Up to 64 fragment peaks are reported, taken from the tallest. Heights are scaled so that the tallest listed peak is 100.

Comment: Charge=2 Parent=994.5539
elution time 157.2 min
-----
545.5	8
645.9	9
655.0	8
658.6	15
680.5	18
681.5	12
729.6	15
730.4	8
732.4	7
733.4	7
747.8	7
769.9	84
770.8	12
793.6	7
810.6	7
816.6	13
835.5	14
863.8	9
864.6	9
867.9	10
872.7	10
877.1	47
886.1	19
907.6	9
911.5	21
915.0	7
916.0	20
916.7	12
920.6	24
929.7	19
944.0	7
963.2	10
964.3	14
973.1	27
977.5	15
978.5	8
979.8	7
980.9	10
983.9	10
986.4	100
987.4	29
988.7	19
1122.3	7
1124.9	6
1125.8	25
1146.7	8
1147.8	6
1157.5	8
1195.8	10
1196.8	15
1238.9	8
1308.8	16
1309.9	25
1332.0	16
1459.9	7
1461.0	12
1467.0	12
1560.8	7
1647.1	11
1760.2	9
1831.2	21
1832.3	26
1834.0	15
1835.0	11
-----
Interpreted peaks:
810.6	y5
1308.8	y10
655.0	y10++
1459.9	y11 +E(na)
680.5	b4
733.4	b5-H2O
986.4	p-NH3++
Peptide call: (tmt)-LSVEALNSLTGEFK(tmt), carrying a sodium ion in place of a proton (+21.982 Da) at an undetermined site
Assignment confidence: 0.30
Also possible: none in contention

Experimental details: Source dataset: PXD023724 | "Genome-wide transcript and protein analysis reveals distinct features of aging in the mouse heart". Species sampled: Mus musculus. Conditions of this sample: strain: Diversity Outbred; material: heart; mixed in run: 10 mice of ages 6, 12 and 18 months, both sexes. Peptides were produced with trypsin as the protease. Instrument: Orbitrap Fusion (fragmentation by CID). Fragment masses are of low resolution, good to about 0.5 m/z.